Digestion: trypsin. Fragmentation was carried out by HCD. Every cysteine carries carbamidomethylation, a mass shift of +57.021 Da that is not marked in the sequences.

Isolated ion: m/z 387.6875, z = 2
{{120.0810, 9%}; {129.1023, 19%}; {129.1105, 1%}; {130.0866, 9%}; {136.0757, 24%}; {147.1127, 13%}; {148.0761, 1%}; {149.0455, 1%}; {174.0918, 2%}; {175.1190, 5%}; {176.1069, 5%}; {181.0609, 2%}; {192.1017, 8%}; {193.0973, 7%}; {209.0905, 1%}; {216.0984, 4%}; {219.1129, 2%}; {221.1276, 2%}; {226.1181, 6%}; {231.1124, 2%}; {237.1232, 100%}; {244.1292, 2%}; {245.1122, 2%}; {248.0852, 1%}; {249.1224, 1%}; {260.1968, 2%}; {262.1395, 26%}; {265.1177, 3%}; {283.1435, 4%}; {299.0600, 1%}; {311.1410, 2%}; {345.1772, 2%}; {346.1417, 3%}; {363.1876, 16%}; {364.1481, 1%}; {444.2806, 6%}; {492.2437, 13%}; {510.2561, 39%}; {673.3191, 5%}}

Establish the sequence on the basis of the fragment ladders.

For precursor m/z 387.6875 and charge 2+: neutral mass 773.360 Da.

y ions, from the C-terminus, starting at water plus a proton (19.018):
y1 147.1127: +128.0949 = K
y2 262.1395: +115.0268 = D
y3 363.1876: +101.0481 = T
y4 510.2561: +147.0685 = F
y5 673.3191: +163.0630 = Y
MH+ minus the last y ion: 101.05 = T

Calculated mass 773.360 Da; matched peptide TYFTDK.

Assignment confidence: near certain, 99%
Marked peaks: 120.08 = immonium F; 129.10 = y1-H2O+; 130.09 = y1-NH3+; 136.08 = immonium Y; 147.11 = y1+; 221.13 = internal FT-CO; 231.11 = internal FT-H2O; 237.12 = a2+; 244.13 = y2-H2O+; 245.11 = y2-NH3+; 249.12 = internal FT; 262.14 = y2+; 265.12 = b2+; 283.14 = internal YF-CO; 311.14 = internal YF; 345.18 = y3-H2O+; 346.14 = internal FTD-H2O; 363.19 = y3+; 364.15 = internal FTD; 492.24 = y4-H2O+; 510.26 = y4+; 673.32 = y5+